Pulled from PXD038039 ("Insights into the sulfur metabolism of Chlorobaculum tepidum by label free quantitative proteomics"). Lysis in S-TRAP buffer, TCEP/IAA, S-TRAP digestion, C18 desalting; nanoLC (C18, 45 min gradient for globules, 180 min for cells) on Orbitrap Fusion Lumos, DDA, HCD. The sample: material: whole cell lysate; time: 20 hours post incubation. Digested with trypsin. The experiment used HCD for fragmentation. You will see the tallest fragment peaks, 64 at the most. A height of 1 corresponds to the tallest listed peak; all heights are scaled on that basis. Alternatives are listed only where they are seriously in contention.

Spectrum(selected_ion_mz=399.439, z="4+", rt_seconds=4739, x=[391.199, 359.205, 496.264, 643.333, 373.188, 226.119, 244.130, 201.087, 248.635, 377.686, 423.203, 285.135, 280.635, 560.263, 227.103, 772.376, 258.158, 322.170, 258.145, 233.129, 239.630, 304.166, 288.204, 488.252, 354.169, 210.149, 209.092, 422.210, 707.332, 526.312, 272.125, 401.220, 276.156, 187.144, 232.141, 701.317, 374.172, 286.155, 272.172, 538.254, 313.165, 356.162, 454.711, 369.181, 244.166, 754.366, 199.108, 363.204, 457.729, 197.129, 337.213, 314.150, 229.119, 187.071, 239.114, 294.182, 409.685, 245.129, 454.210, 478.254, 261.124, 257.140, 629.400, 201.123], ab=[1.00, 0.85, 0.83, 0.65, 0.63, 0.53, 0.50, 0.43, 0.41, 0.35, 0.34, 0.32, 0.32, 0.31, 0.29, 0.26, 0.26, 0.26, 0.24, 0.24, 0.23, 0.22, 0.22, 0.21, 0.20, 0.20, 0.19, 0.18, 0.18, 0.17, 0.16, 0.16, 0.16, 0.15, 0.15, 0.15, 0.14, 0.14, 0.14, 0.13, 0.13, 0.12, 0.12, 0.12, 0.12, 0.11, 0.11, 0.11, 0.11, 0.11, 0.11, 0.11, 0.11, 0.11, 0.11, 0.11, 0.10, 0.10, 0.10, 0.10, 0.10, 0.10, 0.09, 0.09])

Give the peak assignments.
226.119 = b2-18 | 227.103 = b2-17 | 244.130 = b2 | 248.635 = y4-64^2 | 258.158 = y2-64 | 272.125 = y4-17^2 | 280.635 = y4^2 | 322.170 = y5-64^2 | 354.169 = y5^2 | 359.205 = y3-64 | 363.204 = a3 | 369.181 = internal PEAA | 373.188 = b3-18 | 374.172 = b3-17 | 391.199 = b3 | 409.685 = y6-18^2 | 422.210 = y7-64^2 | 423.203 = y3 | 454.210 = y7^2 | 488.252 = b4 | 496.264 = y4-64 | 560.263 = y4 | 643.333 = y5-64 | 707.332 = y5 | 772.376 = y6-64

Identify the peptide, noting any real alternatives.
1) DKFPEAAEFHTM[Oxidation]R	high

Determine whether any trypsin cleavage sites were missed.
1 missed, following K2.

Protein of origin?
Sulfite reductase, dissimilatory-type, alpha subunit (dsrA-1, Q8K5E9), residues 100 to 112.

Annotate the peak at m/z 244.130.
m/z: 244.130 | Ion: b2 | Description: the first 2 residues (DK), charge 1+